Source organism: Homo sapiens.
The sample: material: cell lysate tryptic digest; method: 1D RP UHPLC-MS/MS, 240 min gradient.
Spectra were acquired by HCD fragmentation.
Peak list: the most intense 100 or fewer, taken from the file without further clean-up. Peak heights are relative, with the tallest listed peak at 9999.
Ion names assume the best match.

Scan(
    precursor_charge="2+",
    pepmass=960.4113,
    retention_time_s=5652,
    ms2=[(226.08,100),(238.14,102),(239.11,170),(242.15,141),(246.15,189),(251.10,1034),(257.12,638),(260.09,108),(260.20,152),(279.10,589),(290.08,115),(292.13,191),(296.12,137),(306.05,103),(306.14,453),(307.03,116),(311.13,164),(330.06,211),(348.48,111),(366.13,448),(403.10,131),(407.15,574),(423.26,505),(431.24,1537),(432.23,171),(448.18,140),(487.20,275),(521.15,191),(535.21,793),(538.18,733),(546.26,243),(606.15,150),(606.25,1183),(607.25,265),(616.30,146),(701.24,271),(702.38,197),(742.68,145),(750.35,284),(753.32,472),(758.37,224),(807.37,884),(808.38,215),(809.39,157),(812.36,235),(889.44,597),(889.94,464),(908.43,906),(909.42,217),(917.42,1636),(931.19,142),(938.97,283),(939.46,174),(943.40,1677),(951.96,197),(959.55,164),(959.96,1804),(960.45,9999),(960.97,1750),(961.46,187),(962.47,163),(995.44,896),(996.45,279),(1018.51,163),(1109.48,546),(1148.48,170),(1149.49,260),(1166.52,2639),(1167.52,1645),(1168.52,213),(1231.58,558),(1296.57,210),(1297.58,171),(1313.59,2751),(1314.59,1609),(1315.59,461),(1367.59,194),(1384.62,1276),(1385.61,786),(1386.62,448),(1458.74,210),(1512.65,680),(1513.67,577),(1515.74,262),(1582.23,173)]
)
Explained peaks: 246.15: y2 +AR; 431.24: y4 +GQ; 546.26: y5 +D; 750.35: y7 +GF; 807.37: y8 +G; 908.43: y9 +T; 995.44: y10 +S; 1109.48: y11 +N; 1166.52: y12 +G; 1313.59: y13 +F; 1384.62: y14 +A; 1512.65: y15 +Q; 279.10: b2 +DY; 407.15: b3 +Q; 535.21: b4 +Q; 606.25: b5 +A; 753.32: b6 +F; 1148.48: y12-H2O; 1149.49: y12-NH3; 1296.57: y13-NH3; 1367.59: y14-NH3; 812.36: y16-NH3++; 251.10: a2; 257.12: QQ internal; 292.13: YQ internal; 448.18: FDGQ internal; 432.23: y4 13C; 607.25: b5 13C; 996.45: y10 13C; 1167.52: y12 13C; 1168.52: y12 13C2; 1314.59: y13 13C; 1315.59: y13 13C2
Proposed peptide: DYQQAFGNSTGGFDGQAR as its M+1 isotope 90%
Modifications: none
Chemical formula: C81H115N25O30
Theoretical neutral mass: 1917.8242 Da
Explained intensity: 46%
Bond coverage: 13 of 17
Protein: RNA-binding protein 14 (RBM14, Q96PK6)
Position in protein: 186-203
Species: Homo sapiens